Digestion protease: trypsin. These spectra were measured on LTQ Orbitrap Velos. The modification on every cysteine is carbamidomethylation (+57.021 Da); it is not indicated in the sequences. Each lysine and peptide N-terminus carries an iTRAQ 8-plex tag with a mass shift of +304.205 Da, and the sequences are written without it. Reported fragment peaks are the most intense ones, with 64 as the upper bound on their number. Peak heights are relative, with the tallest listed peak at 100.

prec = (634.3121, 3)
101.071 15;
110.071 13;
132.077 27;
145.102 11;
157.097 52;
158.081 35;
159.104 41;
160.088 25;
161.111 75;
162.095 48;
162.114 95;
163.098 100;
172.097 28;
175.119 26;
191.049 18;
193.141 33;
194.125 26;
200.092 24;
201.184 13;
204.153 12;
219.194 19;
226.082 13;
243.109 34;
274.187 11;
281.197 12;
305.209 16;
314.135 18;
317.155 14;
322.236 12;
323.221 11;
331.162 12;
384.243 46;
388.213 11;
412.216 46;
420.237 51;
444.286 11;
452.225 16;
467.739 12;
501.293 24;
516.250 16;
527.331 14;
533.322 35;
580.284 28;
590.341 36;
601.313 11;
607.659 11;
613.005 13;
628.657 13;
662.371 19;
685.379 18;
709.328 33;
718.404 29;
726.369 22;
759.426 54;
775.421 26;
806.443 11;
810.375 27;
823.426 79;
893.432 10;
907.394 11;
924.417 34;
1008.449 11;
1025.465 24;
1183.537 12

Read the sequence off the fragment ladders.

At charge 3+, a precursor m/z of 634.3121 gives a neutral mass of 1899.914 Da.

Starting from water plus a proton (19.018), the y series reads from the C-terminus:
y1 175.119: +156.101 = R
y3 452.225: +277.106 = a gap, perhaps N + Y
y4 580.284: +128.059 = Q
y5 709.328: +129.044 = E
y6 810.375: +101.047 = T
y7 924.417: +114.042 = N
y8 1025.465: +101.048 = T
y10 1183.537: +158.072 = a gap, perhaps A + S, or G + T
From the last y ion up to MH+: 717.38 = an unread stretch

The b ladder begins at 1.007 (a proton) and is read from the N-terminus:
b1 420.237: +419.230 = D with the terminal +304.21
b2 533.322: +113.085 = L/I
b3 590.341: +57.019 = G
b4 718.404: +128.063 = Q
b5 775.421: +57.017 = G

The complement of y 1025.465 lies 101.04 from b 775.421: T

Combined: DLGQGTTNTEQ(277.106 Da)R. These steps give only the mass of each gap. Read L as L or I.

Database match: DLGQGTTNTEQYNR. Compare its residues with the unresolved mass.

The gap of 277.106 is YN, calculated 277.106.
Its calculated mass is 1899.923 Da, and the precursor gives 1899.914.

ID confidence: 0.99
Peak labels: 101.071 [immonium Q]; 175.119 [y1]; 243.109 [int. GQG]; 420.237 [b1]; 452.225 [y3]; 533.322 [b2]; 580.284 [y4]; 590.341 [b3]; 709.328 [y5]; 718.404 [b4]; 775.421 [b5]; 810.375 [y6]; 907.394 [y7-NH3]; 924.417 [y7]; 1025.465 [y8]; 1183.537 [y10]